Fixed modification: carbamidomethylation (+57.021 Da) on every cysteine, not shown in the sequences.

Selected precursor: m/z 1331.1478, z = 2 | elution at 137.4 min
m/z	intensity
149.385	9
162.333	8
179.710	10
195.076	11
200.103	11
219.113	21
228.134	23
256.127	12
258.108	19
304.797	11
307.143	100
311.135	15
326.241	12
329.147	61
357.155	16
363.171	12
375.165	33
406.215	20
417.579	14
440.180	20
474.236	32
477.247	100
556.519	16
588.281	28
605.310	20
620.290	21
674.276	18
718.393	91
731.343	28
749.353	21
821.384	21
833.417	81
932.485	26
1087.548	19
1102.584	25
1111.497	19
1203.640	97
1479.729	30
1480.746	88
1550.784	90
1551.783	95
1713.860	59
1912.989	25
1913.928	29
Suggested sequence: AFSSVQEAQYAFETGLVDLQAVCK (0.99)
PTMs: only the fixed ones; Precursor error: +0.7 ppm; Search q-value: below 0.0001; Species: Bdellovibrio bacteriovorus; Neutral mass: 2660.281 Da; Order taken from the database: A1-F2, S3-E7, A8-Q9, F12-E13, G15-L16, C23-K24
Peak identities: 477.247 [y4] | 307.143 [y2] | 1203.640 [y11] | 1551.783 [y14+i] | 718.393 [y6] | 1550.784 [y14] | 833.417 [y7] | 329.147 [internal QEA] | 1713.860 [y15] | 375.165 [b4-H2O] | 474.236 [b5-H2O] | 1479.729 [y13] | 588.281 [y5-NH3] | 731.343 [b7-H2O] | 932.485 [y8] | 1102.584 [y10] | 228.134 [internal VQ] | 219.113 [b2] | 749.353 [b7] | 406.215 [y3] | 605.310 [y5] | 1111.497 [b10] | 258.108 [internal QE] | 311.135 [internal QEA-H2O] | 200.103 [internal AQ]

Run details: Enzyme used for proteolysis: trypsin. Fragmentation used: HCD.